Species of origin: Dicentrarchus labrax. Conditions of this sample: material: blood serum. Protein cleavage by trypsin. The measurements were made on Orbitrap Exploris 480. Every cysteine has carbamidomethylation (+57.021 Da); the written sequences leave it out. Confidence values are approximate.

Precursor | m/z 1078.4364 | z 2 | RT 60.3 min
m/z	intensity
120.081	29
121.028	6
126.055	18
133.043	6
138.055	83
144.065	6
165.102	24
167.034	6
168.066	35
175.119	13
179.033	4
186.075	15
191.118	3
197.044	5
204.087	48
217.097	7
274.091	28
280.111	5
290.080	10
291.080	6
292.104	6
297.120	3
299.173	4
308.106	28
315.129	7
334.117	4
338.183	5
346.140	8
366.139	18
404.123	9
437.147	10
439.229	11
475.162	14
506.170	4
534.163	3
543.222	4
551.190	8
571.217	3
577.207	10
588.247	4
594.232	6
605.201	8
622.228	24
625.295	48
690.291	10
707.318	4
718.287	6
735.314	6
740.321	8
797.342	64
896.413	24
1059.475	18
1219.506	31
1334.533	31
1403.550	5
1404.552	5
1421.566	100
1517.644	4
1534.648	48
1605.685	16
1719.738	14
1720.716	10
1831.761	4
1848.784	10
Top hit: FCENALSDCYVGN[+0.9840]GETYR
Certainty: 99%
Modified residues: deamidation on N13
Monoisotopic mass: 2154.8623 Da
Explained intensity: 63%
Cleavages seen: 15 of 17
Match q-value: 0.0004
Measured neutral mass: 2154.858 Da
Residues whose order the peaks leave open: F1-C2, G14-E15
Identified fragments: 1421.566 y12, 797.342 y7, 625.295 y5, 1534.648 y13, 1334.533 y11, 1219.506 y10, 120.081 imm(F), 308.106 b2, 896.413 y8, 622.228 b5, 1059.475 y9, 1605.685 y14, 475.162 int CENA, 1719.738 y15, 175.119 y1, 439.229 y3, 437.147 b3, 290.080 int CE, 1848.784 y16, 404.123 int CEN, 605.201 b5-NH3, 740.321 y6, 551.190 b4, 315.129 int ENA, 718.287 b6-NH3, 133.043 imm(C(cam)), 735.314 b6, 594.232 a5, 280.111 a2, 1404.552 y12-H2O isotope, 1403.550 y12-H2O, 338.183 y2, 707.318 a6, 299.173 int NAL, 297.120 int ENA-H2O, 534.163 b4-NH3